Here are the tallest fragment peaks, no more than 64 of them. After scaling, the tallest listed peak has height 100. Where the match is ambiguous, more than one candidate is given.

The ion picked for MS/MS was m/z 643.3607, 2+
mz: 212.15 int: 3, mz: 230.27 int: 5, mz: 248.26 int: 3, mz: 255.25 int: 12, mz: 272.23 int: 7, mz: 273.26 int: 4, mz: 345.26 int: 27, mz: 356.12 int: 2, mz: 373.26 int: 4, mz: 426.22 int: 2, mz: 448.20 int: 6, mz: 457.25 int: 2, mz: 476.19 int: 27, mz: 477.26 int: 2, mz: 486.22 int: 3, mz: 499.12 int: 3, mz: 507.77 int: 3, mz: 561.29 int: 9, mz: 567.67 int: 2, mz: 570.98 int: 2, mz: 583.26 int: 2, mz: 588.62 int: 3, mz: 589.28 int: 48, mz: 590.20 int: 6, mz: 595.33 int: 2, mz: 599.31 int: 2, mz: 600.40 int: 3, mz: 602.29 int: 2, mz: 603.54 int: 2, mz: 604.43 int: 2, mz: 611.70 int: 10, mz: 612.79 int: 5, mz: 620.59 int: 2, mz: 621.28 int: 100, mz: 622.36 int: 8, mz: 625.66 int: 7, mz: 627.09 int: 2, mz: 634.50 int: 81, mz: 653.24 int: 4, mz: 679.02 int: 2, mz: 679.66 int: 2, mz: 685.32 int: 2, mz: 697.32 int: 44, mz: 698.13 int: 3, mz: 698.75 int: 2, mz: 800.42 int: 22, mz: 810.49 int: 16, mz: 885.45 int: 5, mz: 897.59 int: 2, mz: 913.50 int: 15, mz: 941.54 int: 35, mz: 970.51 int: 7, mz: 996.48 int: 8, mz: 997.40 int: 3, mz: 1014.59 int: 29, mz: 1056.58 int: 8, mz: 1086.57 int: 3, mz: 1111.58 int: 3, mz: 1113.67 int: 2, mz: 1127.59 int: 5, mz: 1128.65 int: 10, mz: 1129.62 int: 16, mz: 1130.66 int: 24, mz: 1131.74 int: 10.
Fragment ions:
272.23: y2
345.26: b1
373.26: y3
448.20: a2
476.19: b2
477.26: b2 isotope
486.22: y4
561.29: a3
583.26: y5-NH3
589.28: b3
590.20: b3 isotope
600.40: y5
634.50: precursor-H2O++
697.32: y6
698.13: y6 isotope
800.42: b5
810.49: y7
913.50: b6
941.54: y8
996.48: b7-H2O
997.40: b7-H2O isotope
1014.59: b7
1111.58: b8
Top candidate: [TMT6plex]-DMLPNLTPR
Reliability: 99%
Other contenders: n/a
Monoisotopic mass: 1284.7063 Da; Precursor mass error: +0.4 ppm; Matched intensity: 57%; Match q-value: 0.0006; Protein match: dihydropyrimidine dehydrogenase (NADP(+)) (PAPYR_2780, A0ABQ8UP25); Position in protein: 573-581; Order not shown by the fragments: none

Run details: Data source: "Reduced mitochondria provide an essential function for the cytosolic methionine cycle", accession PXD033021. Species of origin: Paratrimastix pyriformis. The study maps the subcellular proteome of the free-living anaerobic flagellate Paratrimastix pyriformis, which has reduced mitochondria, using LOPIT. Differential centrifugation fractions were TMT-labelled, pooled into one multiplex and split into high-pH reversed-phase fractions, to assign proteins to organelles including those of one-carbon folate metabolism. enzyme=trypsin. Which instrument and fragmentation? Orbitrap Fusion and CID. Expect fragment mass errors of up to 0.5 m/z.